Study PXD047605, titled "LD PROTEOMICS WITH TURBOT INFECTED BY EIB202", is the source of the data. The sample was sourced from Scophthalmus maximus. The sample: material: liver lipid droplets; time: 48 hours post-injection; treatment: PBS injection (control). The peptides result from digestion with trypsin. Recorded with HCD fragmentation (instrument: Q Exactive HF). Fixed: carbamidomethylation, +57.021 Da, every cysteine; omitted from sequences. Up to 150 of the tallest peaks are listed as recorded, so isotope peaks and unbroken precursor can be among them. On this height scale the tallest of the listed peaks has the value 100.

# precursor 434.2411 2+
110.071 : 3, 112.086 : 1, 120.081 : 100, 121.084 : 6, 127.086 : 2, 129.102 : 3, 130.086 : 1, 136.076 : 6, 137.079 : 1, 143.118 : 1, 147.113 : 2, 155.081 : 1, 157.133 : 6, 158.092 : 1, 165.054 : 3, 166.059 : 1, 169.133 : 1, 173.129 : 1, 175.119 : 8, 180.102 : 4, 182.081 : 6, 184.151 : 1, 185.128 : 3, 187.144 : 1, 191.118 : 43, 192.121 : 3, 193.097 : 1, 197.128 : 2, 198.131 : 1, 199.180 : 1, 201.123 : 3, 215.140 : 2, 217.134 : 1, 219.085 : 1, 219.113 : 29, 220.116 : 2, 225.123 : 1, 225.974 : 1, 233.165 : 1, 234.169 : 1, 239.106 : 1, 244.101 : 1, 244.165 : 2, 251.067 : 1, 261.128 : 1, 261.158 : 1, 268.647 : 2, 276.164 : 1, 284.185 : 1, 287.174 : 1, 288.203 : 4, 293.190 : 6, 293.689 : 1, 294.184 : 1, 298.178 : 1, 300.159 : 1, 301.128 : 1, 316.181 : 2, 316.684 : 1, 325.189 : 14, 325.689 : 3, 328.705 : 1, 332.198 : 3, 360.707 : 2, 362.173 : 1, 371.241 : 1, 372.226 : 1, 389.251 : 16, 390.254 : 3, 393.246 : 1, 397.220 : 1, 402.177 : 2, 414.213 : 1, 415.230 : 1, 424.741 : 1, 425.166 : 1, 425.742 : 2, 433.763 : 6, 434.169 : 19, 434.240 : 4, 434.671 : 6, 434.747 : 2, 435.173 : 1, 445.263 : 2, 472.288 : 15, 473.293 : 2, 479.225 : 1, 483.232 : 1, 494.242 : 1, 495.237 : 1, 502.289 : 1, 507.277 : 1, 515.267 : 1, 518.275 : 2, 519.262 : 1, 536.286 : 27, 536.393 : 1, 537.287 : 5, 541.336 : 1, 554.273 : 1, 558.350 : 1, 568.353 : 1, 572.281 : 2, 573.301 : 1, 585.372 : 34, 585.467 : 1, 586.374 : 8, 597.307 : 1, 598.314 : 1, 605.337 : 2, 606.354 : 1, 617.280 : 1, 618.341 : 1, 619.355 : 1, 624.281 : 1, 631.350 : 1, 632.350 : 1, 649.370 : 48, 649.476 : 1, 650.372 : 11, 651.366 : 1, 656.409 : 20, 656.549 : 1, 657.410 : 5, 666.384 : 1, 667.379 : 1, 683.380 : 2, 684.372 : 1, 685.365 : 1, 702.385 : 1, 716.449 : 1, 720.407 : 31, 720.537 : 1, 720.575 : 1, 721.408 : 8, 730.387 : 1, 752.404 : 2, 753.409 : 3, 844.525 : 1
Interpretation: FALM[Oxidation]TLR (near certain, 99%)
Elemental formula: C39H66N10O10S; Intensity explained: 78%; Backbone bonds with an ion: 6 of 6; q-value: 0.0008; Measured neutral mass: 866.468 Da; Order not shown by the fragments: none
Ions assigned:
| m/z | ion |
|---|---|
| 120.081 | F immonium |
| 649.370 | y5 |
| 191.118 | a2 |
| 585.372 | y5-CH4SO |
| 720.407 | y6 |
| 219.113 | b2 |
| 536.286 | y4 |
| 656.409 | y6-CH4SO |
| 389.251 | y3 |
| 472.288 | y4-CH4SO |
| 325.189 | y5++ |
| 650.372 | y5 13C |
| 721.408 | y6 13C |
| 175.119 | y1 |
| 586.374 | y5-CH4SO 13C |
| 121.084 | F immonium 13C |
| 157.133 | int AL-CO |
| 293.190 | y5-CH4SO++ |
| 537.287 | y4 13C |
| 657.410 | y6-CH4SO 13C |
| 434.240 | parent++ |
| 288.203 | y2 |
| 185.128 | int AL |
| 332.198 | b3 |
| 325.689 | y5++ 13C |
| 192.121 | a2 13C |
| 390.254 | y3 13C |
| 360.707 | y6++ |
| 473.293 | y4-CH4SO 13C |
| 220.116 | b2 13C |
| 215.140 | int TL |
| 316.181 | y5-H2O++ |
| 197.128 | int TL-H2O |
| 518.275 | y4-H2O |
| 268.647 | y4++ |
| 371.241 | y3-H2O |
| 372.226 | y3-NH3 |
| 261.128 | int LM[Oxidation] |
| 316.684 | y5-H2O++ 13C |
| 158.092 | y1-NH3 |
| 112.086 | R-NH3 immonium |
| 362.173 | int LM[Oxidation]T |
| 293.689 | y5-CH4SO++ 13C |
| 198.131 | int TL-H2O 13C |
| 519.262 | y4-NH3 |
| 187.144 | int TL-CO |